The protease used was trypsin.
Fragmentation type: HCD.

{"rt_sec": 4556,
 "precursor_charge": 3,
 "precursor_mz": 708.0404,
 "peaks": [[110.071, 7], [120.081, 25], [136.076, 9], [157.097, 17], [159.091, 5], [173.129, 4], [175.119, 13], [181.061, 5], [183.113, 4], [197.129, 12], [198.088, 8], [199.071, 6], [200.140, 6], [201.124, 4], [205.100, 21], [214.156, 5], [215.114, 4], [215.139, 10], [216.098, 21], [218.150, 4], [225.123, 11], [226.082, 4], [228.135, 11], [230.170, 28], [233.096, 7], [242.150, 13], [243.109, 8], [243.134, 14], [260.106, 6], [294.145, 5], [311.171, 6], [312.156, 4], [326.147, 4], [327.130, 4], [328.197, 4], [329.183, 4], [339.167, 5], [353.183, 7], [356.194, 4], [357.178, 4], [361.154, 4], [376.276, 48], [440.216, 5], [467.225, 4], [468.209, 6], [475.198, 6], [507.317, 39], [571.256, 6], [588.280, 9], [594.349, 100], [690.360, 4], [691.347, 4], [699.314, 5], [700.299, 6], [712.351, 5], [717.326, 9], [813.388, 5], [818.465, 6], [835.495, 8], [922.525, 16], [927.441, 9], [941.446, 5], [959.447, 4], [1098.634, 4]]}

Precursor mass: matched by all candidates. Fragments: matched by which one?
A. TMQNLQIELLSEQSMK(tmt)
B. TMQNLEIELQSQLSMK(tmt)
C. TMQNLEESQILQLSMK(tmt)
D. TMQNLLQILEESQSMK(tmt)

B - TMQNLEIELQSQLSMK(tmt). Match counts for b and y ions: 7 for A, 11 for B, 9 for C and 7 for D.

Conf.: 0.99
Peak assignments:
y1: 376.28
y2: 507.32
y3: 594.35
y5: 835.50
y6: 922.53
b2: 233.10
b3: 361.15
b4: 475.20
b5: 588.28
b6: 717.33
b8: 959.45
y5-NH3: 818.47
b5-NH3: 571.26
b6-H2O: 699.31
b6-NH3: 700.30
b7-NH3: 813.39
b8-H2O: 941.45
a2: 205.10
internal LS-CO: 173.13
internal LS-H2O: 183.11
internal QS-H2O: 198.09
internal NL-CO: 200.14
internal LS: 201.12
internal LQ-CO: 214.16
internal QN-CO: 215.11
internal LE-CO: 215.14
internal QS: 216.10
internal LE-H2O: 225.12
internal NL: 228.14
internal LQ: 242.15
internal QN: 243.11
internal LE: 243.13
internal MQ: 260.11
internal LQS-H2O: 311.17
internal LQS: 329.18
internal NLE-H2O: 339.17
internal QNL: 356.19
internal NLE: 357.18
intact tag: 230.17